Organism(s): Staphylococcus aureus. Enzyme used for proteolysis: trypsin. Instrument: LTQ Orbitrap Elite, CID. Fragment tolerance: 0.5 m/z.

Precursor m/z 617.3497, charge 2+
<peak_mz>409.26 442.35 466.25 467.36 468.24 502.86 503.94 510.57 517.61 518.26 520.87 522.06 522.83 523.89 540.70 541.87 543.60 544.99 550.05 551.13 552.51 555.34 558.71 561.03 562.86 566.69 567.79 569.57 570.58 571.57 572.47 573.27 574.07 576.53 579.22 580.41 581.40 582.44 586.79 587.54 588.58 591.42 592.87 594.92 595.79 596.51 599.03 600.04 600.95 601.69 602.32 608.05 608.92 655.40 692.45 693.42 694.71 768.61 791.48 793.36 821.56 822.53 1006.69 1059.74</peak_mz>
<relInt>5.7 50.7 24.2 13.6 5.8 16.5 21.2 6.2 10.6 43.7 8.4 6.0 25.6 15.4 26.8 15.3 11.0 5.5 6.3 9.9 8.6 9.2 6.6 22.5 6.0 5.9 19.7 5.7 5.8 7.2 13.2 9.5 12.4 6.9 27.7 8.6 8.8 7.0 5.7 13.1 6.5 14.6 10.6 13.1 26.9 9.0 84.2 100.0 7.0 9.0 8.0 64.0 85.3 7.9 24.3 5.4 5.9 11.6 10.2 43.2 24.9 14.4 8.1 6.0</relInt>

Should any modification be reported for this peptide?
Nope.

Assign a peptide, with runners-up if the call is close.
1. LNGKELLGYAR (0.99)

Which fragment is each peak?
409.26 y3; 466.25 y4; 579.22 y5; 692.45 y6; 821.56 y7; 1006.69 y9; 503.94 y9 2+; 561.03 y10 2+; 655.40 b6; 768.61 b7; 1059.74 b10; 608.05 precursor-H2O 2+; 580.41 y5 isotope; 693.42 y6 isotope; 822.53 y7 isotope

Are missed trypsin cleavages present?
Missed cleavages: 1; C-terminal to K4.

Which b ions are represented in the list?
b6, b7 and b10.

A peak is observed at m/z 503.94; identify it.
Peak m/z 503.94 -> y9 2+: the last 9 residues (GKELLGYAR), charge 2+.

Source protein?
Regulatory protein MsrR (msrR, Q931S1), residues 206 to 216.